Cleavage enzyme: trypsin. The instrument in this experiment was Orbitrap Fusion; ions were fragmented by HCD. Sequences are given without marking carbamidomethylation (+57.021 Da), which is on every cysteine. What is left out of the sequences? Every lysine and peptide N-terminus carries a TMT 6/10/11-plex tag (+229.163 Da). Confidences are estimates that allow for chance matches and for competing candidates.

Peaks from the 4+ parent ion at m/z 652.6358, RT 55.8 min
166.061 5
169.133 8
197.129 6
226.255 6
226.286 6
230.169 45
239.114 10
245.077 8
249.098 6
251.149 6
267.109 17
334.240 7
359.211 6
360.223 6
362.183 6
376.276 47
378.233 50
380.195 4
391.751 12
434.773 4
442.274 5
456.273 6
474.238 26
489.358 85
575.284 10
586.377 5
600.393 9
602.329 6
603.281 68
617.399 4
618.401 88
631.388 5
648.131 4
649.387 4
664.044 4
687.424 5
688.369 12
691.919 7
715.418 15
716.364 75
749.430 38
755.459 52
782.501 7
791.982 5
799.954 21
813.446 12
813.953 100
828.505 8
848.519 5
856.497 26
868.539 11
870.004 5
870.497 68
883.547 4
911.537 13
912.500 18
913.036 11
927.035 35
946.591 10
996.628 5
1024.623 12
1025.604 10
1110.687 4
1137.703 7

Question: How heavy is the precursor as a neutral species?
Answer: Multiplying (m/z − 1.00728) by 4 gives a neutral mass of 2606.514 Da.

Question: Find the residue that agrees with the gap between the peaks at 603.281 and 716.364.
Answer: Gap of 113.083 observed, consistent with residue mass 113.084 for leucine or isoleucine (L/I).

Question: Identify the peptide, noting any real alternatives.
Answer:
#1 EDEIPVLKDELIHELK (99%)

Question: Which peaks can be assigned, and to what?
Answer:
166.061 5 ?
169.133 8 internal PV-CO
197.129 6 internal PV
226.255 6 ?
226.286 6 ?
230.169 45 tag ion
239.114 10 internal HE-CO
245.077 8 internal DE
249.098 6 internal HE-H2O
251.149 6 internal IH
267.109 17 internal HE
334.240 7 ?
359.211 6 b1
360.223 6 ?
362.183 6 internal IHE-H2O
376.276 47 y1
378.233 50 y4++
380.195 4 internal IHE
391.751 12 ?
434.773 4 y5++
442.274 5 ?
456.273 6 ?
474.238 26 b2
489.358 85 y2
575.284 10 a3
586.377 5 internal LKD
600.393 9 y3-H2O
602.329 6 internal KDE
603.281 68 b3
617.399 4 ?
618.401 88 y3
631.388 5 y12+++
648.131 4 prec-H2O++++
649.387 4 ?
664.044 4 b13+++
687.424 5 ?
688.369 12 a4
691.919 7 b8++
715.418 15 internal LKDE
716.364 75 b4
749.430 38 b9++
755.459 52 y4
782.501 7 internal PVLKD
791.982 5 y9++
799.954 21 ?
813.446 12 ?
813.953 100 b10++
828.505 8 ?
848.519 5 y10++
856.497 26 ?
868.539 11 y5
870.004 5 ?
870.497 68 b11++
883.547 4 ?
911.537 13 internal PVLKDE
912.500 18 ?
913.036 11 ?
927.035 35 b12++
946.591 10 y12++
996.628 5 ?
1024.623 12 ?
1025.604 10 ?
1110.687 4 ?
1137.703 7 ?

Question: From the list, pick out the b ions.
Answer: b1, b2, b3, b4, b8, b9, b10, b11, b12 and b13.

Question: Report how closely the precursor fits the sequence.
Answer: The calculated value is m/z 652.6358, and the resulting error is +0.1 ppm.

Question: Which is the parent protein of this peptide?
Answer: Eukaryotic translation initiation factor 5B (EIF5B, O60841), residues 953 to 968.

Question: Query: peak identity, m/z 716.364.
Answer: At m/z 716.364: b4, corresponding to the first 4 residues (EDEI), charge 1+.